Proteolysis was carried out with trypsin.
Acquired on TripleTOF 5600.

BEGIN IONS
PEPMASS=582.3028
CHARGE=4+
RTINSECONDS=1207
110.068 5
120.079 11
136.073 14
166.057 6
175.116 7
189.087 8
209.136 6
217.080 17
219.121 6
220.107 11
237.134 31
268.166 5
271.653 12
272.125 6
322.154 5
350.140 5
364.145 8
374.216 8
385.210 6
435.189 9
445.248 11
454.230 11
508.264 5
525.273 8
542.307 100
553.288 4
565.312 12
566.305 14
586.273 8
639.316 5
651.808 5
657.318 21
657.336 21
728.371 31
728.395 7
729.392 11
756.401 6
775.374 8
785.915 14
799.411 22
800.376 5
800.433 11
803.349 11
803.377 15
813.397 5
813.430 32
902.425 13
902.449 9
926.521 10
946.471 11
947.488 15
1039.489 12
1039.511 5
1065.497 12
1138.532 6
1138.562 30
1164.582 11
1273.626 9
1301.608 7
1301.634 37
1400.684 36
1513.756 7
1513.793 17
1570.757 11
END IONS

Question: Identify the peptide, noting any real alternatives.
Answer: VHPDHPGLGEVYVLGVDPAAQR, probability 0.99

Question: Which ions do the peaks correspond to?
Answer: 110.068 -> immonium H; 175.116 -> y1; 209.136 -> a2; 219.121 -> b2-H2O; 237.134 -> b2; 268.166 -> internal-PGL; 271.653 -> y5²⁺; 272.125 -> internal-GVD; 374.216 -> y3; 385.210 -> internal-LGVD; 445.248 -> y4; 454.230 -> internal-PGLGE; 525.273 -> y5-NH3; 542.307 -> y5; 586.273 -> b5; 639.316 -> y6-H2O; 657.336 -> y6; 728.395 -> y14-H2O²⁺; 756.401 -> y7; 785.915 -> b15²⁺; 813.430 -> y8; 926.521 -> y9; 1039.489 -> b10; 1138.562 -> b11; 1273.626 -> a12; 1301.634 -> b12; 1400.684 -> b13; 1513.793 -> b14